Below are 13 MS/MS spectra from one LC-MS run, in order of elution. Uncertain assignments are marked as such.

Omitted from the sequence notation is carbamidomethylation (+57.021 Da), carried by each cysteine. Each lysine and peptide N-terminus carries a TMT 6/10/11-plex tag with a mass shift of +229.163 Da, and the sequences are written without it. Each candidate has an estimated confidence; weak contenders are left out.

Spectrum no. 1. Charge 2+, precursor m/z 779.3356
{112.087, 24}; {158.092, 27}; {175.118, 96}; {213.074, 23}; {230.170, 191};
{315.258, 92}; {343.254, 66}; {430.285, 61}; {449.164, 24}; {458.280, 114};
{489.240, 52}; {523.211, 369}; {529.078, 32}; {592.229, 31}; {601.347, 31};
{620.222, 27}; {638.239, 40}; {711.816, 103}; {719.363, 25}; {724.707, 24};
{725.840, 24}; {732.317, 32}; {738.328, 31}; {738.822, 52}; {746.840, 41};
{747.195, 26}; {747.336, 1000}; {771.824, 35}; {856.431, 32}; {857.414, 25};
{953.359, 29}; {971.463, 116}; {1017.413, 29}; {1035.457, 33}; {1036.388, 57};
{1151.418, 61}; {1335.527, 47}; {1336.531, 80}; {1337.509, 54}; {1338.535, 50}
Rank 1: IDM(+15.99)NSNN(+0.98)GCMR
Confidence: 99%
Precursor mass error: -1.1 ppm | Explained intensity: 74%
Ion assignments: [(747.336, "precursor-CH4SO(2+)"), (523.211, "y4"), (230.170, "cleaved tag"), (971.463, "b7-CH4SO"), (458.280, "b2"), (175.118, "y1"), (315.258, "a1"), (343.254, "b1"), (1151.418, "y10-CH4SO"), (430.285, "a2"), (1036.388, "y9-CH4SO"), (638.239, "y5"), (1035.457, "b7"), (856.431, "b6-CH4SO"), (953.359, "y8"), (158.092, "y1-NH3"), (719.363, "b4"), (449.164, "y3-NH3"), (112.087, "immonium R-NH3")]

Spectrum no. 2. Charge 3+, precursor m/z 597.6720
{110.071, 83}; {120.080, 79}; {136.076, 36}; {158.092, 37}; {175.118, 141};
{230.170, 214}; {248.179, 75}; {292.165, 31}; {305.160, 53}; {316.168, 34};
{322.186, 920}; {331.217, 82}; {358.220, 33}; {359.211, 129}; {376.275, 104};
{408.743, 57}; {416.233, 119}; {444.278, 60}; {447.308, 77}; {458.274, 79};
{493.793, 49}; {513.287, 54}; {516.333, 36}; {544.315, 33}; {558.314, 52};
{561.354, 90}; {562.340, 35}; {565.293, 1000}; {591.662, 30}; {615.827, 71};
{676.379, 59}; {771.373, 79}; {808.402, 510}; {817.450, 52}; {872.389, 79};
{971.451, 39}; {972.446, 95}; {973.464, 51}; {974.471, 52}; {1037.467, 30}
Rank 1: RSLETVAEN(+0.98)NAK
Confidence: 90%
Precursor mass error: +0.1 ppm | Explained intensity: 19% | Protein's organism: Gallus gallus
Ion assignments: [(230.170, "cleaved tag"), (376.275, "y1"), (561.354, "y3"), (458.274, "b6(2+)"), (447.308, "y2"), (615.827, "b9(2+)"), (676.379, "y4"), (408.743, "b5(2+)"), (558.314, "b8(2+)"), (493.793, "b7(2+)"), (358.220, "b4(2+)"), (591.662, "precursor-H2O(3+)")]

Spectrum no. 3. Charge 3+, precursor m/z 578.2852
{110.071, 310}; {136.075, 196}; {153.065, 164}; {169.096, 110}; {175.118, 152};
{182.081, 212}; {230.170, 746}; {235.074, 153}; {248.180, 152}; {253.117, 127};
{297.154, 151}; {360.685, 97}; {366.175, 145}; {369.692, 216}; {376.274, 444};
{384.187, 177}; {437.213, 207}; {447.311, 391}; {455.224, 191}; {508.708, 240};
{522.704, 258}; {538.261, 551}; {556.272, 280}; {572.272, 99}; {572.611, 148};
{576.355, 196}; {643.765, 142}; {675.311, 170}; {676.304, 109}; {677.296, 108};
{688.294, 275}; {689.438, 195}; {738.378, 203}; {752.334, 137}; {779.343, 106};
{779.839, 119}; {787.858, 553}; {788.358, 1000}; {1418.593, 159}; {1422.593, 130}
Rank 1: NCGNMSEIEAK with a sodium ion in place of a proton (+21.982 Da); the site is not settled
Confidence: 90%
Protein's organism: Gallus gallus
Ion assignments: [(230.170, "cleaved tag"), (376.274, "y1"), (447.311, "y2"), (576.355, "y3"), (689.438, "y4"), (675.311, "b4"), (572.611, "precursor-NH3(3+)"), (572.272, "precursor-H2O(3+)")]

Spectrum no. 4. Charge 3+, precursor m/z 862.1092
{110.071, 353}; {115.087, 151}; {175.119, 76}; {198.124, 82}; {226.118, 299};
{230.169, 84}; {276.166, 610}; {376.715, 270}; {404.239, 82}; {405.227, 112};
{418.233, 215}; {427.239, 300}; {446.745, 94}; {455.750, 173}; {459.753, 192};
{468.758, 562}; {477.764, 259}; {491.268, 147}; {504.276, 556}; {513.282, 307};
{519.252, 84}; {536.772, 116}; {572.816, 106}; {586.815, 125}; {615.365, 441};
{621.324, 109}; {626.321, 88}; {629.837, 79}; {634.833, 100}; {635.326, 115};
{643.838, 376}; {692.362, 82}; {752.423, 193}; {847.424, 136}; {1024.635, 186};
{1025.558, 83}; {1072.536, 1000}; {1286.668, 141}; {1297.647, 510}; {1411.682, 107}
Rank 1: ASLNHTTAFNPQPQSQIQDTR with an M+1 precursor
Confidence: 99%
Explained intensity: 83% | Protein's organism: Gallus gallus
Ion assignments: [(1072.536, "y9"), (276.166, "y2"), (468.758, "b7-H2O(2+)"), (504.276, "b8-H2O(2+)"), (1297.647, "y11"), (615.365, "b4"), (643.838, "b10(2+)"), (110.071, "immonium H"), (513.282, "b8(2+)"), (427.239, "b6(2+)"), (226.118, "int(PQ)"), (376.715, "b5(2+)"), (477.764, "b7(2+)"), (418.233, "b6-H2O(2+)"), (752.423, "b5"), (1286.668, "b10"), (847.424, "y7"), (586.815, "b9(2+)"), (536.772, "y9(2+)"), (635.326, "b10-NH3(2+)"), (1411.682, "y12"), (634.833, "b10-H2O(2+)"), (230.169, "cleaved tag"), (519.252, "y4"), (1025.558, "b8"), (198.124, "int(PQ-CO)"), (692.362, "b11(2+)"), (175.119, "y1")]

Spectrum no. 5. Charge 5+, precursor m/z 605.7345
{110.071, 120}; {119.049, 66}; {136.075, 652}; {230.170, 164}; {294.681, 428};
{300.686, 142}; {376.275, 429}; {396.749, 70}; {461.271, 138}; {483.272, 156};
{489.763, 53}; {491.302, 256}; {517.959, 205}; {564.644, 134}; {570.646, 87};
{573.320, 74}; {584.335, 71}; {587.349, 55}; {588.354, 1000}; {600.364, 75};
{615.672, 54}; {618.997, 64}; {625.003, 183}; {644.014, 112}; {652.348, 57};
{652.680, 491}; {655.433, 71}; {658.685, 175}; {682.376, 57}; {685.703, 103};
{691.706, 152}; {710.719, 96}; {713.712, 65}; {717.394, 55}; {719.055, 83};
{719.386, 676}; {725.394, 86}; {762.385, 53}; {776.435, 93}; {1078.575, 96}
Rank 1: RVDIHDNKDGTYTVTYVPDK with an M+1 precursor
Confidence: 99%
Explained intensity: 63%
Ion assignments: [(588.354, "y3"), (136.075, "immonium Y"), (376.275, "y1"), (294.681, "y3(2+)"), (491.302, "y2"), (517.959, "b9(3+)"), (625.003, "b12(3+)"), (658.685, "b13(3+)"), (230.170, "cleaved tag"), (483.272, "b6(2+)"), (691.706, "b14(3+)"), (300.686, "b3(2+)"), (110.071, "immonium H"), (1078.575, "b15-H2O(2+)"), (776.435, "b9(2+)"), (570.646, "b11(3+)"), (725.394, "b15(3+)"), (600.364, "b3")]

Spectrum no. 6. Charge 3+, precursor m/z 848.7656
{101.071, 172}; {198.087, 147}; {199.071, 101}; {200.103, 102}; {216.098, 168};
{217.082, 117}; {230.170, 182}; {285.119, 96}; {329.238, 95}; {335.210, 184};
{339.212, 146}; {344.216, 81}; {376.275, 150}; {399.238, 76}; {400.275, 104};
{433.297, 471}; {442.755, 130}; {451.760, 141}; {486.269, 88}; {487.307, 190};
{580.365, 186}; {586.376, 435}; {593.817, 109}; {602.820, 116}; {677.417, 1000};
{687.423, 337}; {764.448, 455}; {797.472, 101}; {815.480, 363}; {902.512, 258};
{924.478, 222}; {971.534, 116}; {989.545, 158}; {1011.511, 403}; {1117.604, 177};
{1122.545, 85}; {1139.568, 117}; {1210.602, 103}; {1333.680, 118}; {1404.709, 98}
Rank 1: VASVTQSSQSEAQSCSPFGK with an M+1 precursor
Confidence: 99%
Explained intensity: 87% | Protein's organism: Gallus gallus
Ion assignments: [(677.417, "y4"), (433.297, "y2"), (764.448, "y5"), (586.376, "b4"), (1011.511, "y7"), (815.480, "b6"), (687.423, "b5"), (902.512, "b7"), (924.478, "y6"), (487.307, "b3"), (580.365, "y3"), (230.170, "cleaved tag"), (1117.604, "b9"), (101.071, "immonium Q"), (216.098, "int(QS)"), (989.545, "b8"), (376.275, "y1"), (198.087, "int(QS-H2O)"), (339.212, "y4(2+)"), (1333.680, "b11"), (217.082, "int(SE)"), (1139.568, "y8"), (971.534, "b8-H2O"), (400.275, "b2"), (1210.602, "y9"), (200.103, "int(AQ)"), (797.472, "b6-H2O"), (199.071, "int(SE-H2O)"), (1404.709, "b12"), (329.238, "b1"), (1122.545, "y8-NH3")]

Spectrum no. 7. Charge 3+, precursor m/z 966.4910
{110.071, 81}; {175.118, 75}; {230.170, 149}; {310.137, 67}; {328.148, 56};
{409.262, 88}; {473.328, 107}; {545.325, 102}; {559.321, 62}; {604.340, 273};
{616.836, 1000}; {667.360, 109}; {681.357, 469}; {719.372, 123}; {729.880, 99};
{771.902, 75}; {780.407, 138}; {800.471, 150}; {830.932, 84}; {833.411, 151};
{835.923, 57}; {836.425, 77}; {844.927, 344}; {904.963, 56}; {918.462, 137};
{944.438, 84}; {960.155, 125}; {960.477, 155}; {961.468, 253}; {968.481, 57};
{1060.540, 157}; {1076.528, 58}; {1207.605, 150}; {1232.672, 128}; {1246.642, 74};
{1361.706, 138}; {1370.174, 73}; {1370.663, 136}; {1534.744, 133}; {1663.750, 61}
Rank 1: TKEGGWDEPTEFVQNDTQLSR with an M+2 precursor
Confidence: 99%
Explained intensity: 75% | Protein's organism: Gallus gallus
Ion assignments: [(616.836, "b7(2+)"), (681.357, "b8(2+)"), (844.927, "b11(2+)"), (604.340, "y5"), (961.468, "y8"), (1060.540, "y9"), (833.411, "y7"), (1207.605, "y10"), (230.170, "cleaved tag"), (780.407, "b10(2+)"), (1361.706, "b8"), (918.462, "b12(2+)"), (1534.744, "y13"), (1232.672, "b7"), (719.372, "y6"), (729.880, "b9(2+)"), (409.262, "b3(2+)"), (944.438, "y8-NH3"), (836.425, "b11-H2O(2+)+i"), (175.118, "y1"), (310.137, "int(EPT-H2O)"), (559.321, "b6(2+)"), (835.923, "b11-H2O(2+)"), (328.148, "int(EPT)")]

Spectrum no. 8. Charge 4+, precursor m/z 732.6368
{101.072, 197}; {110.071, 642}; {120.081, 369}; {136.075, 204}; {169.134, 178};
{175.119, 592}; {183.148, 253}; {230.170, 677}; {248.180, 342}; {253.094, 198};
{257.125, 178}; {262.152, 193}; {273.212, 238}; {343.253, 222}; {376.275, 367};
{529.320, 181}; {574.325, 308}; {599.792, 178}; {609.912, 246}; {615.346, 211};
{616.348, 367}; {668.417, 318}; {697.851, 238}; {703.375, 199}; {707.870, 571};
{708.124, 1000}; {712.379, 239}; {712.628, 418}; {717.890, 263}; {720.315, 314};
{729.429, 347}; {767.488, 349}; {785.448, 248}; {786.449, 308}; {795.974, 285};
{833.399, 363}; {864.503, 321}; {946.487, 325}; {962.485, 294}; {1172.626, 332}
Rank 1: LSDALGTDEEQVAPVPLSATEASAGIR with an M+1 precursor
Confidence: 90%
Explained intensity: 29% | Protein's organism: Gallus gallus
Ion assignments: [(230.170, "cleaved tag"), (175.119, "y1"), (616.348, "b4"), (729.429, "b5"), (1172.626, "y12"), (574.325, "y6"), (786.449, "b6"), (962.485, "y10"), (343.253, "b1"), (703.375, "y7"), (101.072, "immonium Q")]

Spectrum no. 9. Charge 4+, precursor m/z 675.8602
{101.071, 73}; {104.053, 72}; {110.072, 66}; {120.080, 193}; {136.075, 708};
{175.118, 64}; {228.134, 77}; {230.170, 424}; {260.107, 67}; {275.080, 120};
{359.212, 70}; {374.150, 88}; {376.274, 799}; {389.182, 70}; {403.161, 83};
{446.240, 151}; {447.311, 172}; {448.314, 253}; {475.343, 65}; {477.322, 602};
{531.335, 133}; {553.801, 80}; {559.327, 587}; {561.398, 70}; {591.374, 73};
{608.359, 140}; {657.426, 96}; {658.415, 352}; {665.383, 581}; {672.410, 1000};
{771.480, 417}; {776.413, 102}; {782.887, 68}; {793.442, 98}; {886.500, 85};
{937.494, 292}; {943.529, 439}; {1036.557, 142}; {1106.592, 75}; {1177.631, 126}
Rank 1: ESILVN(+0.98)GYALNCVVGSQGMTK with an M+1 precursor
Confidence: 90%
Explained intensity: 81% | Protein's organism: Gallus gallus
Ion assignments: [(672.410, "b4"), (376.274, "y1"), (136.075, "immonium Y"), (477.322, "y2"), (559.327, "b3"), (665.383, "y4"), (943.529, "b7"), (230.170, "cleaved tag"), (771.480, "b5"), (937.494, "y7"), (446.240, "b2"), (1036.557, "y8"), (608.359, "y3"), (531.335, "a3"), (1177.631, "b9"), (275.080, "int(NC)"), (776.413, "y5-NH3"), (793.442, "y5"), (374.150, "int(NCV)"), (886.500, "b6"), (228.134, "int(LN)"), (1106.592, "b8"), (101.071, "immonium Q"), (104.053, "immonium M"), (359.212, "b1"), (260.107, "int(CV)")]

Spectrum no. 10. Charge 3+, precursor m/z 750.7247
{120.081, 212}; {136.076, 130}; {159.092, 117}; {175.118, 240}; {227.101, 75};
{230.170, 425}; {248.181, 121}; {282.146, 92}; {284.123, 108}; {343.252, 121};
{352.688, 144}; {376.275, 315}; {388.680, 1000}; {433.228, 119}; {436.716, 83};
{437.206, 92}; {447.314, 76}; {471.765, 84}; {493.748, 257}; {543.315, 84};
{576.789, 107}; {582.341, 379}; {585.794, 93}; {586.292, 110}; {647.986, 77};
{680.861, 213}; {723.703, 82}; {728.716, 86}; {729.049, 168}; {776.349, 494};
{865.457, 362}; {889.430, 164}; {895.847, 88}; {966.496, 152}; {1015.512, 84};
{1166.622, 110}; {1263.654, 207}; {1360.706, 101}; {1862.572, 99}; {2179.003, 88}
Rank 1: RDCDIPPSLTPADIFFR with an M+1 precursor
Confidence: 99%
Explained intensity: 70% | Protein's organism: Gallus gallus
Ion assignments: [(388.680, "b4(2+)"), (776.349, "b4"), (230.170, "cleaved tag"), (582.341, "y4"), (865.457, "y7"), (493.748, "b6(2+)"), (175.118, "y1"), (680.861, "y12(2+)"), (120.081, "immonium F"), (1263.654, "y11"), (889.430, "b5"), (966.496, "y8"), (433.228, "y7(2+)"), (1166.622, "y10"), (586.292, "b8(2+)+i"), (284.123, "int(PAD)"), (576.789, "b8-H2O(2+)"), (1360.706, "y12"), (585.794, "b8(2+)"), (282.146, "int(PPS)"), (436.716, "b5-NH3(2+)")]

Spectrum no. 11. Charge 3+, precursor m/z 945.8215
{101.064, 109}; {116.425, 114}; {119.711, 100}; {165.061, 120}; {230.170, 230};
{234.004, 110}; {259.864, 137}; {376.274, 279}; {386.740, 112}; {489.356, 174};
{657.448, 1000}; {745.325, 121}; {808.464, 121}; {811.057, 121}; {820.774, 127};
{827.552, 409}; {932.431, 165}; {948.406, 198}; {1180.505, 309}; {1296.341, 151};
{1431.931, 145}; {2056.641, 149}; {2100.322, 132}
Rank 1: QDMEQAM(+15.99)TPTEMANALGLPALK with an M+1 precursor
Confidence: 80%
Ion assignments: [(657.448, "y4"), (827.552, "y6"), (1180.505, "b8"), (376.274, "y1"), (230.170, "cleaved tag"), (489.356, "y2"), (932.431, "b6")]

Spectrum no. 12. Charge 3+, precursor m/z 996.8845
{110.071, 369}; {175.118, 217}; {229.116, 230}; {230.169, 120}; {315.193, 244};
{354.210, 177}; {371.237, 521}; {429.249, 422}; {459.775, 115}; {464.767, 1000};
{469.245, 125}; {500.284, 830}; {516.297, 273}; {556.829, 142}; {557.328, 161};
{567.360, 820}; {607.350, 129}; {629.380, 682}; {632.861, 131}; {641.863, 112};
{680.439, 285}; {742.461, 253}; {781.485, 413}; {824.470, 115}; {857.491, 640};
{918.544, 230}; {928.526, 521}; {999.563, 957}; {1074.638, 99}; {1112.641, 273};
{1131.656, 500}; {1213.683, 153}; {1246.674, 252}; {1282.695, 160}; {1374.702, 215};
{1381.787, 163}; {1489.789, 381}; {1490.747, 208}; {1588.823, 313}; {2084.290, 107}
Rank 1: GQTIIDAALTSVVDQDGGVHTLPVPVR with an M+1 precursor
Confidence: 99%
Explained intensity: 71% | Protein's organism: Gallus gallus
Ion assignments: [(999.563, "b8"), (567.360, "y5"), (629.380, "b4"), (857.491, "b6"), (371.237, "y3"), (928.526, "b7"), (1131.656, "y11"), (781.485, "y7"), (1489.789, "y14"), (110.071, "immonium H"), (1588.823, "y15"), (680.439, "y6"), (1112.641, "b9"), (516.297, "b3"), (742.461, "b5"), (1246.674, "y12"), (918.544, "y8"), (229.116, "int(ID)"), (175.118, "y1"), (354.210, "y3-NH3"), (1381.787, "b12-H2O"), (557.328, "y11-H2O(2+)"), (1282.695, "b11-H2O"), (1213.683, "b10"), (230.169, "cleaved tag"), (459.775, "y8(2+)"), (1074.638, "y10")]

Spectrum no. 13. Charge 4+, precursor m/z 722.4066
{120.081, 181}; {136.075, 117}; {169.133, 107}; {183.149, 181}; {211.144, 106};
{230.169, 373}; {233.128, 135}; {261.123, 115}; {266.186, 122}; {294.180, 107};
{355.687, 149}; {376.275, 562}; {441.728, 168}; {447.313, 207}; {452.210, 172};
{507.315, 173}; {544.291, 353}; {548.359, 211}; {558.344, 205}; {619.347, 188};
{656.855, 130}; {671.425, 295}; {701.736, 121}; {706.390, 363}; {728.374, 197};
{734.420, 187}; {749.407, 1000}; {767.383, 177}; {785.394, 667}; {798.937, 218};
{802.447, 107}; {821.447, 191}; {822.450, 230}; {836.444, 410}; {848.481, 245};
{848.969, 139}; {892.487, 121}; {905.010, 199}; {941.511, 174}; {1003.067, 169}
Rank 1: none found

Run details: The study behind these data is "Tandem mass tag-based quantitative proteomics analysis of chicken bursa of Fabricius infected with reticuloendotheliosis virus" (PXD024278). organism=Gallus gallus. The sample: strain: specific-pathogen-free chicken; material: bursa of Fabricius; fraction: 5. The proteins had been digested by trypsin. Spectra were recorded on Q Exactive Plus using HCD fragmentation.